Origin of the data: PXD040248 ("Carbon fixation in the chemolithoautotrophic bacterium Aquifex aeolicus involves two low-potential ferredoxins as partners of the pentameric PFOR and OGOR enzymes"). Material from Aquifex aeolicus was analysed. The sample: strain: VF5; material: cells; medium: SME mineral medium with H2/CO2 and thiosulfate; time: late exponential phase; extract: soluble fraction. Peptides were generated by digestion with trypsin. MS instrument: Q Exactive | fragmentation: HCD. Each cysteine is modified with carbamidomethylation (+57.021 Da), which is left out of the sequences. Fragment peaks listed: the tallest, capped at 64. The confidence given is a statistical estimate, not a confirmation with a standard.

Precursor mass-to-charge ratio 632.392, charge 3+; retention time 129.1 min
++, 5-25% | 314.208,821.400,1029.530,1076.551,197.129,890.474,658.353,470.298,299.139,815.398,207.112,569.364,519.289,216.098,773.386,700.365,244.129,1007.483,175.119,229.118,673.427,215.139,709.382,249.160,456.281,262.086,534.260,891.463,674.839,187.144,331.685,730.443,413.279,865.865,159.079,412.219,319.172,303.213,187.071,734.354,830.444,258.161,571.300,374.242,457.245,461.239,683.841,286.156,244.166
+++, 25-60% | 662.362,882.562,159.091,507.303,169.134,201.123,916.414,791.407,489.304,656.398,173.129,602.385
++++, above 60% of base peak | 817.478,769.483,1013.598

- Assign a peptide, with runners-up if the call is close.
  SLIVKDIIPVSQLGSVVK
ID confidence: 99%

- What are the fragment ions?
  173.129 (y3²⁺), 489.304 (y5), 602.385 (y6), 730.443 (y7), 817.478 (y8), 1013.598 (y10), 507.303 (y10²⁺), 201.123 (b2), 314.208 (b3), 413.279 (b4), 656.398 (b6), 769.483 (b7), 882.562 (b8), 169.134 (int. PV-CO), 197.129 (int. PV), 216.098 (int. SQ), 229.118 (int. DI), 244.129 (int. KD), 412.219 (int. PVSQ), 456.281 (int. IVKD), 470.298 (int. KDII)
Probably mixed in: MKEFWVWVEPFDRK (3+), giving 303.213 (y2), 662.362 (y5), 791.407 (y6), 821.400 (b6), 890.474 (y7), 1007.483 (b7), 1076.551 (y8)